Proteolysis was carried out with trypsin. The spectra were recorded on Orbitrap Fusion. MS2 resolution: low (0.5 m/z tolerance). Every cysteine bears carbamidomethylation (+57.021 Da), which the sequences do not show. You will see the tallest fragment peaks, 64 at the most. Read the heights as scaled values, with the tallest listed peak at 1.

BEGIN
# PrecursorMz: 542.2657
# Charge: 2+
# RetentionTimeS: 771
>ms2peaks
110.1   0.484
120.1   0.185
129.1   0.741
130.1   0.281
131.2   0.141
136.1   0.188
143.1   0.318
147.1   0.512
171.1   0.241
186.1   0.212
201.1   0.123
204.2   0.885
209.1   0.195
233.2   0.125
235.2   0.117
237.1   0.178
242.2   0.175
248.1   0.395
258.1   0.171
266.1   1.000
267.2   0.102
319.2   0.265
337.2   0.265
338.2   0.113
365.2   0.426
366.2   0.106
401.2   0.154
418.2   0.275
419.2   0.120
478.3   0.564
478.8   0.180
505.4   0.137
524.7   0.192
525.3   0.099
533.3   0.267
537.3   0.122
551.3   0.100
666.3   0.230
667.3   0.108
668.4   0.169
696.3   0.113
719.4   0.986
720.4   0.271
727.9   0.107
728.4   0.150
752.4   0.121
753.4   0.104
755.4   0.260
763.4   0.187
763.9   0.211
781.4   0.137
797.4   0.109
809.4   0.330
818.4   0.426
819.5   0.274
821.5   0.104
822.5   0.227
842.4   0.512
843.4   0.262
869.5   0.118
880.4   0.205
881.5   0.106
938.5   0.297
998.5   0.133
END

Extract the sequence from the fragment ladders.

The neutral mass is 1082.517 Da for the 2+ precursor at m/z 542.2657.

y series read C-terminus first; origin at water plus a proton (19.018):
y1 147.1: +128.1 = K/Q
y2 204.2: +57.1 = G
y3 319.2: +115.0 = D
y4 418.2: +99.0 = V
y6 719.4: +301.2 = a gap (could be D + W, in either order)
y7 818.4: +99.0 = V
Mass difference, last y ion to MH+: 265.1 = a gap (could be H + K/Q, in either order)

b-ion series, N-terminus onward, starting at 1.007 (a proton):
b 129.1: +128.1 = a gap (could be K/Q, or A + G, in either order)
b 266.1: +137.0 = H
b 365.2: +99.1 = V
b 551.3: +186.1 = W
b 666.3: +115.0 = D
b 880.4: +214.1 = a gap (could be D + V, or L/I + T, in either order)
MH+ less water exceeds the last b ion by 185.1, corresponding to a gap (could be A + N, or G + K/Q, in either order)

Putting the steps together: (128.1 Da)HVWDVDG(K/Q). This is not a full sequence.

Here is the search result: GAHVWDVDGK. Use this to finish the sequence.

Gap 128.1 -> GA (128.059)
The whole peptide comes to 1082.515 Da, against 1082.517 measured.

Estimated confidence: 99%
Marked peaks:
  147.1 y1+
  204.2 y2+
  319.2 y3+
  418.2 y4+
  719.4 y6+
  818.4 y7+
  478.3 y8++
  129.1 b2+
  266.1 b3+
  365.2 b4+
  551.3 b5+
  666.3 b6+
  880.4 b8+
  186.1 y2-H2O+
  938.5 y8-NH3+
  248.1 b3-H2O+
  337.2 a4+
  110.1 H immonium
  366.2 b4+ isotope
  667.3 b6+ isotope
  720.4 y6+ isotope
  819.5 y7+ isotope
  881.5 b8+ isotope